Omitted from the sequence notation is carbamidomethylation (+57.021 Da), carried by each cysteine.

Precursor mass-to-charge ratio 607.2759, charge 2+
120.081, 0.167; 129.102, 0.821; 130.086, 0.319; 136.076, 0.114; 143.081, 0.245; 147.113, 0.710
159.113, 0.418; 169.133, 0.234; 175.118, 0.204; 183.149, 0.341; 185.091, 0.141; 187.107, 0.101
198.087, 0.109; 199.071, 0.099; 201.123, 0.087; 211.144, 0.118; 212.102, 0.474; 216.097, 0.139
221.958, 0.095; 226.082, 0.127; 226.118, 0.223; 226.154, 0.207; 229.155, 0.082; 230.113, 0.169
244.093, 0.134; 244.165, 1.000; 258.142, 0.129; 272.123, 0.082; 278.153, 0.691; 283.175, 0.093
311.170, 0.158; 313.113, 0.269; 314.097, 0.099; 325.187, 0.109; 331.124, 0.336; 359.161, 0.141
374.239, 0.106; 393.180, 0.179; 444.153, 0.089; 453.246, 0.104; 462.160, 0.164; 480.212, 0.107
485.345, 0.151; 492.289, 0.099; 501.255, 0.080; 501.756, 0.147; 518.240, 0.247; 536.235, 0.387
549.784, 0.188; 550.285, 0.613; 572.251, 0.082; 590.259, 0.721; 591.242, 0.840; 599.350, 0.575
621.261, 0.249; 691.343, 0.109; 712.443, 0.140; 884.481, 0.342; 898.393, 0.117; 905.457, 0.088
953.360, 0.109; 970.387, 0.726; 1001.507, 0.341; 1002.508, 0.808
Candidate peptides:
  RSDFDFSDPK	0.90
Monoisotopic mass: 1212.5411 Da
Organism: Mus musculus
Neutral mass: 1212.537 Da
Interpreted peaks:
147.113,y1
244.165,y2
621.261,b5
970.387,b8
129.102,y1-H2O
130.086,y1-NH3
226.154,y2-H2O
953.360,b8-NH3
120.081,imm F

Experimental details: The biological source of the sample is Mus musculus. Recorded for this sample: material: male germ cells; time: round spermatids; fraction: fraction 1. The enzyme used for digestion was trypsin. How were the spectra acquired? On Q Exactive HF, using HCD.